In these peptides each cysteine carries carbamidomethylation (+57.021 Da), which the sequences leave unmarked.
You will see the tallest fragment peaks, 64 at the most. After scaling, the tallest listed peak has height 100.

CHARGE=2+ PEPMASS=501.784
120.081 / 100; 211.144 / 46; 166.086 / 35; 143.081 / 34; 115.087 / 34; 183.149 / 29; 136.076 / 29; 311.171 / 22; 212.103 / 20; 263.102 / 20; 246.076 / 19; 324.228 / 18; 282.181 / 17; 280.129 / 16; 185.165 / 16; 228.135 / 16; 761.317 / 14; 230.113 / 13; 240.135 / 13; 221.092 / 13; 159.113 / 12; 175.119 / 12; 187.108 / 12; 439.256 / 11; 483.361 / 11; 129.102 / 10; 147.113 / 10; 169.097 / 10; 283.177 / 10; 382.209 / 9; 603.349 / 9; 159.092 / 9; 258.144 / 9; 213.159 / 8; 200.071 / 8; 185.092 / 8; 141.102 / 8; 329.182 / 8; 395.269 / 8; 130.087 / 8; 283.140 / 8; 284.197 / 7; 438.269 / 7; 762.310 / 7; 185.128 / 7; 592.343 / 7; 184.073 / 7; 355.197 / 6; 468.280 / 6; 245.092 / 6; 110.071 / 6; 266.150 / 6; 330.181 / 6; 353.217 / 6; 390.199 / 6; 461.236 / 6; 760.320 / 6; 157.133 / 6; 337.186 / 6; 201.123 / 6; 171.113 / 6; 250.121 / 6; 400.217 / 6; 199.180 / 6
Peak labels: 166.09 (y1), 280.13 (y2), 603.35 (y5), 143.08 (b2), 230.11 (b3), 329.18 (b4), 400.22 (b5), 263.10 (y2-NH3), 212.10 (b3-H2O), 311.17 (b4-H2O), 382.21 (b5-H2O), 592.34 (b7-H2O), 115.09 (a2), 240.14 (ASV-H2O internal), 258.14 (ASV internal), 282.18 (APL internal), 324.23 (PLL internal), 355.20 (SVAP internal), 438.27 (PLLN internal), 120.08 (immonium F)
Interpretation: AASVAPLLNF (confident, 99%)
Calculated mass: 1001.5546 Da
Matched intensity: 47%
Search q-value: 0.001
Protein: Superoxide dismutase (NCU09560, V5IKH7)
Position in protein: 116-125
Measured neutral mass: 1001.553 Da
Order not fixed by the main ion series: P6-L8

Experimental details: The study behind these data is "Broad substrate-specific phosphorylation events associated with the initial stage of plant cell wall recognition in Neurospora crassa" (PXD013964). Sample: Neurospora crassa. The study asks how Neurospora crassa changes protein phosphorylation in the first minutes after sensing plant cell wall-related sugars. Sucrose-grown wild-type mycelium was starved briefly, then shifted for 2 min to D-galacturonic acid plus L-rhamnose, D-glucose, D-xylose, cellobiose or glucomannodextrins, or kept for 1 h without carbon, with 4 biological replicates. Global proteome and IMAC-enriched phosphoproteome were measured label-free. Sample details: strain: FGSC 2489; genotype: wild type; medium: Vogel's salts, pre-grown on 2% sucrose; treatment: glucomannodextrins; dose: 2 mM; time: 2 minute. Peptides were generated by digestion with trypsin. Spectra were acquired on Q Exactive.